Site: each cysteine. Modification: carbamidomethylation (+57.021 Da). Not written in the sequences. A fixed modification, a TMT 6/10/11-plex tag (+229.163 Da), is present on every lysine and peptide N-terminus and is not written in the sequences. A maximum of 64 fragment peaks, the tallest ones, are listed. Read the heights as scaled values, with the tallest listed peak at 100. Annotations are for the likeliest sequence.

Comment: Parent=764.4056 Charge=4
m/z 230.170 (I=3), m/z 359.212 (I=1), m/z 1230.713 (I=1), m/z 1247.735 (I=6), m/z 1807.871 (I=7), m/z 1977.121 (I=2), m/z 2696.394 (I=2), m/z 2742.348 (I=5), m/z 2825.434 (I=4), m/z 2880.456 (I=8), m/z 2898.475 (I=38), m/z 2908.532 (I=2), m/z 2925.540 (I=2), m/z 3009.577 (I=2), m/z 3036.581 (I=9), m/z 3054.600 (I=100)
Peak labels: y6 (1247.735) | y10 (1977.121) | y19 (2696.394) | b1 (359.212) | b14 (1807.871) | b19 (2908.532) | y6-NH3 (1230.713) | precursor (3054.600) | intact tag (230.170)
Proposed peptide: EGSGSSGTGEQKEDQKEEKQ [60%]
Measured neutral mass: 3053.593 Da

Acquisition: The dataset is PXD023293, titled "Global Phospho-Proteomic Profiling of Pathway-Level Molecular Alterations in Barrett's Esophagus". Material from Homo sapiens was analysed. Conditions of this sample: material: esophageal biopsy; multiplexed: Barrett's esophagus, paired adjacent normal and non-Barrett's control biopsies. Digestion enzyme: trypsin. Run on Q Exactive HF-X. The peak lists were processed by MaxQuant, which moves fragments of known charge to their 1+ m/z.